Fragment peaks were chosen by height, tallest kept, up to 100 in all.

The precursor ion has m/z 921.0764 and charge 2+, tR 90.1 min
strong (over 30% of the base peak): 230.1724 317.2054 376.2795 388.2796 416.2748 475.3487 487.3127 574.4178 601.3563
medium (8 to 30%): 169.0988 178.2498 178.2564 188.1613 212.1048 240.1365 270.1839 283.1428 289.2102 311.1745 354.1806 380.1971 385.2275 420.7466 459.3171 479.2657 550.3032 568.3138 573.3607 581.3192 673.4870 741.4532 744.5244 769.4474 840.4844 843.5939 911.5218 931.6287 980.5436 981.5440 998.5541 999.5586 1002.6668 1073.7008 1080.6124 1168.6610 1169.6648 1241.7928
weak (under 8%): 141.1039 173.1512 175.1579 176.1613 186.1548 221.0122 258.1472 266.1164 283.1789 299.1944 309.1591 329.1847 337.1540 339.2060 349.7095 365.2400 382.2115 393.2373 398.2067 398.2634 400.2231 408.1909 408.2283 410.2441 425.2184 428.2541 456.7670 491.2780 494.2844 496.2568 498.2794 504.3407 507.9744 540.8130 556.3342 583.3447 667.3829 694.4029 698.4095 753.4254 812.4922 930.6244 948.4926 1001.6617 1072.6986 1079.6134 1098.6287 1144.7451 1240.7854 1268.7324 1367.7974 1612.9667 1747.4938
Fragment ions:
- 376.2795: y1 +K[+229.1629]
- 475.3487: y2 +V
- 574.4178: y3 +V
- 673.4870: y4 +V
- 744.5244: y5 +A
- 843.5939: y6 +V
- 930.6244: y7 +S
- 1001.6617: y8 +A
- 1072.6986: y9 +A
- 1240.7854: y11 +PA
- 317.2054: b1 +[+229.1629]-S
- 416.2748: b2 +V
- 487.3127: b3 +A
- 601.3563: b4 +N
- 698.4095: b5 +P
- 769.4474: b6 +A
- 840.4844: b7 +A
- 911.5218: b8 +A
- 998.5541: b9 +S
- 1168.6610: b11 +VA
- 398.2634: b2-18
- 583.3447: b4-18
- 980.5436: b9-18
- 1079.6134: b10-18
- 289.2102: a1
- 388.2796: a2
- 459.3171: a3
- 573.3607: a4
- 741.4532: a6
- 812.4922: a7
- 141.1039: PA-28 internal
- 169.0988: PA internal
- 212.1048: NP internal
- 240.1365: PAA internal
- 258.1472: ASV internal
- 270.1839: VAV internal
- 283.1428: ANP internal
- 311.1745: PAAA internal
- 329.1847: AASV internal
- 354.1806: ANPA internal
- 382.2115: VANP internal
- 398.2067: PAAAS internal
- 230.1724: cleaved tag
- 999.5586: b9 isotope
- 1073.7008: y9 isotope
Best match: [+229.1629]-SVANPAAASVAVVVK[+229.1629] (0.99)
Explained intensity: 72%; Cleavages seen: 14 of 14; Protein: Putative cell wall binding repeat 2-containing protein (Dhaf_4483, B8FWI6); Residues: 1005-1019; Organism: Desulfitobacterium hafniense

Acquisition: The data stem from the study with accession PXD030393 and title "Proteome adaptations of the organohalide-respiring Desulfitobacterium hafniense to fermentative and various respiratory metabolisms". organism=Desulfitobacterium hafniense DCB-2. Recorded for this sample: strain: DCB-2; material: cells; extract: OFF-Gel peptide fraction; fraction: 12. Peptides were produced with trypsin as the protease. MS2 spectra: HCD, acquired on Orbitrap Fusion Lumos.